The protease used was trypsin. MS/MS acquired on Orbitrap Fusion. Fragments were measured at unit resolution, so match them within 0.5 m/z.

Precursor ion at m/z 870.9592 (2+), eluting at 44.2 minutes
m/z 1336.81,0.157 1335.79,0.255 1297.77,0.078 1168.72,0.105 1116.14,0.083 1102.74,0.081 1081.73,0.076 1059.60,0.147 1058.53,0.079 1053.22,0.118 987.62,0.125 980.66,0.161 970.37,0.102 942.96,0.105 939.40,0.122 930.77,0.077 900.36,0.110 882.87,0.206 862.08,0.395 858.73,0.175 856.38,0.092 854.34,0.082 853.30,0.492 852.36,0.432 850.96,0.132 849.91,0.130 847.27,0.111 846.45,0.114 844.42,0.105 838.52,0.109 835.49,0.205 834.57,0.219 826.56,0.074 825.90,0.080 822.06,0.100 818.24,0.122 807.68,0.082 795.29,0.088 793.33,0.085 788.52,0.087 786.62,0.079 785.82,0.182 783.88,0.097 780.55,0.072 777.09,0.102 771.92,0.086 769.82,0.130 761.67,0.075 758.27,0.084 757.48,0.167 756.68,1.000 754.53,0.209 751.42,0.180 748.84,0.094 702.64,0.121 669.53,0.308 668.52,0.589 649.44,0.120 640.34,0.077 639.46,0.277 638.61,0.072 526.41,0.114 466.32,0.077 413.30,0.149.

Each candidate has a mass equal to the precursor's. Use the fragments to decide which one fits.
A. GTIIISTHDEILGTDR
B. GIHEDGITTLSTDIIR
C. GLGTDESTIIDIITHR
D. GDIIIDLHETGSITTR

C, namely GLGTDESTIIDIITHR. b and y ion matches: 1 for A, 2 for B, 15 for C and 1 for D.

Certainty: secure
Annotation:
ion	m/z
y3	413.30
y4	526.41
y5	639.46
y5 iso1	640.34
y11^2	649.44
y6	754.53
a9	846.45
b9-H2O	856.38
precursor-H2O^2	862.08
y8	980.66
b10	987.62
y9	1081.73
y10	1168.72
y11	1297.77